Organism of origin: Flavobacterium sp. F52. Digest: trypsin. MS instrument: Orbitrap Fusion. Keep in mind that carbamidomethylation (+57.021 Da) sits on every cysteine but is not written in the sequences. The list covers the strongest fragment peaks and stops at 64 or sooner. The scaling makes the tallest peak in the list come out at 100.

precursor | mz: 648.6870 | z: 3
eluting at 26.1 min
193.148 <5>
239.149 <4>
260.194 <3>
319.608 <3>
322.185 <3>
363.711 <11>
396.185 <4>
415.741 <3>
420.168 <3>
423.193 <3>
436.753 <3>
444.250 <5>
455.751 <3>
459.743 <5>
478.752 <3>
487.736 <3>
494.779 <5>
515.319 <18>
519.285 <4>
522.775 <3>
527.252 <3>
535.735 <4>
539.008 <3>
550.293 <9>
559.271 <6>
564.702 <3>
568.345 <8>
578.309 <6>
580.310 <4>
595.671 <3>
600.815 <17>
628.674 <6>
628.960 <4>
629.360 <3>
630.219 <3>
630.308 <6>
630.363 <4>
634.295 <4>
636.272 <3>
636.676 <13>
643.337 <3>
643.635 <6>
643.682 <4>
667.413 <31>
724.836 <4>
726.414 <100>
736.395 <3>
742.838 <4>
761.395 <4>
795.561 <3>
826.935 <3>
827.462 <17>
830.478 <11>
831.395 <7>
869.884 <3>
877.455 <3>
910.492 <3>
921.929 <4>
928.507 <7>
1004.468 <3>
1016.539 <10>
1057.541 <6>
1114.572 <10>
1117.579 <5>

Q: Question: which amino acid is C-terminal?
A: Lysine, symbol K.

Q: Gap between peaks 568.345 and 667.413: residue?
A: Delta = 99.068; match: valine (V) (residue mass 99.068).

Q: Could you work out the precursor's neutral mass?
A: The expression (m/z − 1.00728) × 3 evaluates to 1943.039 Da.

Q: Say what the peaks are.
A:
m/z 239.149: b2-18
m/z 260.194: y2
m/z 363.711: y7^2+
m/z 396.185: int. PNPS
m/z 415.741: b7^2+
m/z 444.250: b8^2+
m/z 455.751: y9-18^2+
m/z 515.319: y5
m/z 550.293: b10-18^2+
m/z 568.345: b5
m/z 580.310: int. PNPSAL
m/z 600.815: b11-18^2+
m/z 629.360: y6
m/z 630.308: y12-18^2+
m/z 667.413: b6
m/z 726.414: y7
m/z 827.462: y8
m/z 830.478: b7
m/z 910.492: y9-18
m/z 928.507: y9
m/z 1016.539: b9
m/z 1057.541: y10
m/z 1114.572: y11
m/z 1117.579: b10

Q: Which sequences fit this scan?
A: KQPITVYGETTPNPSALK
Confidence: firm, 99%

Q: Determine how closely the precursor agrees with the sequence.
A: With a calculated m/z of 648.6861, the error comes to +1.4 ppm.